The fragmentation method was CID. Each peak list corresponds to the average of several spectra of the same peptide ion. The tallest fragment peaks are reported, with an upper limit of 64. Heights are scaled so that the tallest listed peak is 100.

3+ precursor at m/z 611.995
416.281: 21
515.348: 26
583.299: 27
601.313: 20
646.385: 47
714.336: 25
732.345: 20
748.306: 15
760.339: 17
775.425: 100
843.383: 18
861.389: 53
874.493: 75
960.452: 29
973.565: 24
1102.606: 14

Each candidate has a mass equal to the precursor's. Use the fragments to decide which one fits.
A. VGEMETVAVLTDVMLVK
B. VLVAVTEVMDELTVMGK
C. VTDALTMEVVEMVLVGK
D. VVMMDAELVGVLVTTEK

C, peptide VTDALTMEVVEMVLVGK.

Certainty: 99%
Identified fragments: 416.281 -> y4 | 515.348 -> y5 | 583.299 -> b6-H2O | 601.313 -> b6 | 646.385 -> y6 | 714.336 -> b7-H2O | 732.345 -> b7 | 775.425 -> y7 | 843.383 -> b8-H2O | 861.389 -> b8 | 874.493 -> y8 | 960.452 -> b9 | 973.565 -> y9 | 1102.606 -> y10